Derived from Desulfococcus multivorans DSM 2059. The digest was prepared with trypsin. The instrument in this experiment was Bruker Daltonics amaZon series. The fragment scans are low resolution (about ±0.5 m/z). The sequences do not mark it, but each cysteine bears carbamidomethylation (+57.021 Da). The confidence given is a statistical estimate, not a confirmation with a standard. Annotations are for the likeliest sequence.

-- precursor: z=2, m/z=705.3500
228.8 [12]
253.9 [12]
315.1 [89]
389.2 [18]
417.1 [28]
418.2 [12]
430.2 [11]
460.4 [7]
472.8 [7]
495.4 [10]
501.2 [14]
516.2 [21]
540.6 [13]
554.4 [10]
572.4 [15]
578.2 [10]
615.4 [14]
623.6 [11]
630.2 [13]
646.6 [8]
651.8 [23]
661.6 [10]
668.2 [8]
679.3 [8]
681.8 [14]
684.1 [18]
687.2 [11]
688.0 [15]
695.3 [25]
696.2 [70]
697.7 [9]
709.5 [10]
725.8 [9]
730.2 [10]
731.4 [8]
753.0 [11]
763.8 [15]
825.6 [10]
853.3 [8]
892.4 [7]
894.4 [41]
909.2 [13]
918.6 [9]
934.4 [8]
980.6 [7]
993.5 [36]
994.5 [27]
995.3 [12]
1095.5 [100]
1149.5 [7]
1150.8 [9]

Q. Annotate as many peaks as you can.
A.
m/z 315.1: y3
m/z 430.2: y4
m/z 501.2: y5
m/z 630.2: y6
m/z 894.4: y8
m/z 993.5: y9
m/z 1149.5: y11
m/z 417.1: b4
m/z 516.2: b5
m/z 679.3: b6
m/z 1095.5: b10
m/z 892.4: b8-NH3
m/z 389.2: a4
m/z 696.2: prec-H2O++
m/z 994.5: y9 isotope

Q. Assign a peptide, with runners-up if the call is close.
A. YPGVVYTEADPAK, 99%